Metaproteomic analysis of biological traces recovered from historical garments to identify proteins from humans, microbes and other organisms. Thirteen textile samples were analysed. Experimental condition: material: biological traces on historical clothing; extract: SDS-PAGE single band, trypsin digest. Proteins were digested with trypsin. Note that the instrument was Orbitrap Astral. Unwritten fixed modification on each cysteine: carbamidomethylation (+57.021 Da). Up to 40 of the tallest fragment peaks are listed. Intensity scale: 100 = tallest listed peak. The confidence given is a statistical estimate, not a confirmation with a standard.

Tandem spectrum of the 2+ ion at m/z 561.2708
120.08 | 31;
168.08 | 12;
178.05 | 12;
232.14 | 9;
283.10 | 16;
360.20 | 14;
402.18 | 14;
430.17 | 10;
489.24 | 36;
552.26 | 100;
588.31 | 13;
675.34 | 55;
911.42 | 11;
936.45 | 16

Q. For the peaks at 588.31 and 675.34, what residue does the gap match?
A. The distance between the peaks is 87.03, which fits the residue mass of serine (S), 87.03.

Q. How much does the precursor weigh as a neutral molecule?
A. It is 1120.527 Da, since (m/z − 1.00728) × 2 gives that value.

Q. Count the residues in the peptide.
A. Peptide length = 11 residues.

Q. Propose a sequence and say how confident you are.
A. QGGGFSVEQGR
Probability correct: 99%

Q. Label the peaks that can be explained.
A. 232.14 y2 | 360.20 y3 | 489.24 y4 | 588.31 y5 | 675.34 y6 | 936.45 y9 | 168.08 b2-H2O | 283.10 b4-NH3 | 430.17 b5-NH3 | 552.26 p-H2O(2+) | 120.08 F immonium

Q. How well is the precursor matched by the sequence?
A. The calculated m/z is 561.2703, so the error is +0.8 ppm.

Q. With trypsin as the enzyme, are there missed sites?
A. Missed cleavages: none.